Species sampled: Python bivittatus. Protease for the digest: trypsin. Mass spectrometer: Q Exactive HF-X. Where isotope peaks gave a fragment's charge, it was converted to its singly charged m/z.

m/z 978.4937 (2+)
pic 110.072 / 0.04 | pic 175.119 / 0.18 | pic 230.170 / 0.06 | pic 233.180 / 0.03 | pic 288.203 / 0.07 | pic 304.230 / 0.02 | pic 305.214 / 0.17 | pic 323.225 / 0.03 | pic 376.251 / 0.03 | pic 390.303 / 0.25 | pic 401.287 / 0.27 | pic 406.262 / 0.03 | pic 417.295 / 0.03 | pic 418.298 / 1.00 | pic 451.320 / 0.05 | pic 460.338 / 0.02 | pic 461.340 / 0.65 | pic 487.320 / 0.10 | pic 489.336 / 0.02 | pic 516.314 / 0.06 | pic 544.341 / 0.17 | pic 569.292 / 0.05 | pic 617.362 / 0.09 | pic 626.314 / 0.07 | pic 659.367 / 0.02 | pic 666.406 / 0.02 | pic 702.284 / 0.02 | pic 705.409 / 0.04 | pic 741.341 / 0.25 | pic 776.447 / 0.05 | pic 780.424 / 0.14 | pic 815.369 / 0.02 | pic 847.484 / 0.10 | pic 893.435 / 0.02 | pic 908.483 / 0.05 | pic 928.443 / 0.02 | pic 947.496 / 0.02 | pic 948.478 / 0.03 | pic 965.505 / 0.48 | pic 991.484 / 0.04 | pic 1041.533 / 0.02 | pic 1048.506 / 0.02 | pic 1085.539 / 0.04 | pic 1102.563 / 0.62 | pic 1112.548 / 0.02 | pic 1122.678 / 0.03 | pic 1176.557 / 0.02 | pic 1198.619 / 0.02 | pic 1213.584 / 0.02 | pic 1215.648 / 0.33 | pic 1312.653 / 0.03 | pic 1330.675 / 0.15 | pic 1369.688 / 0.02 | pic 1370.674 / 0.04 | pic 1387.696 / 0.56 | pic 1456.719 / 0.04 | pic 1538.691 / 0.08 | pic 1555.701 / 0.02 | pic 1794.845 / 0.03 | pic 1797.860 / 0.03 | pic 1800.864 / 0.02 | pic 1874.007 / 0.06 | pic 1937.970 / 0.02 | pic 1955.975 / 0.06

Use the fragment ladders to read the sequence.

Precursor neutral mass is 1954.973 Da (m/z 978.4937, charge state 2+).

y-ion ladder, read starting at the C-terminus, from H2O plus a proton (19.018):
y1 175.119: +156.101 = R
y2 288.203: +113.084 = L/I
y3 401.287: +113.084 = L/I
y4 516.314: +115.027 = D
y5 617.362: +101.048 = T
y6 780.424: +163.062 = Y
y7 908.483: +128.059 = Q
y8 965.505: +57.022 = G
y9 1102.563: +137.058 = H
y10 1215.648: +113.085 = L/I
y11 1330.675: +115.027 = D
y12 1387.696: +57.021 = G
y13 1538.691: +150.995 = C(+47.98)
Remainder from the last y ion to MH+: 417.29 = L/I with the terminal +304.21

b series from the N-terminal end, starting value H+ (1.007):
b1 418.298: +417.291 = L/I with the terminal +304.21
b2 569.292: +150.994 = C(+47.98)
b3 626.314: +57.022 = G
b4 741.341: +115.027 = D
b6 991.484: +250.143 = tentatively H + L/I, order unknown
b7 1048.506: +57.022 = G
b8 1176.557: +128.051 = Q
b ion 1555.701: +379.144 = a stretch that the mass alone does not identify
Delta (MH+ - H2O - last b): 382.27 = a stretch that the mass alone does not identify

Calculated mass 1954.974 Da; matched peptide [TMTpro]-IC[Trioxidation]GDIHGQYTDLLR. The steps do not tell L from I, so the letters chosen there are not shown by the ladders.

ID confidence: 0.90
Assignments:
ion	m/z
y1	175.119
y2	288.203
y3	401.287
y4	516.314
y5	617.362
y6	780.424
y7	908.483
y8	965.505
y9	1102.563
y10	1215.648
y11	1330.675
y12	1387.696
y13	1538.691
b1	418.298
b2	569.292
b3	626.314
b4	741.341
b6	991.484
b7	1048.506
b8	1176.557
b11	1555.701
y8-H2O	947.496
y8-NH3	948.478
y9-NH3	1085.539
y10-NH3	1198.619
y11-H2O	1312.653
y12-H2O	1369.688
y12-NH3	1370.674
a1	390.303
p	1955.975
H immonium	110.072
whole tag	305.214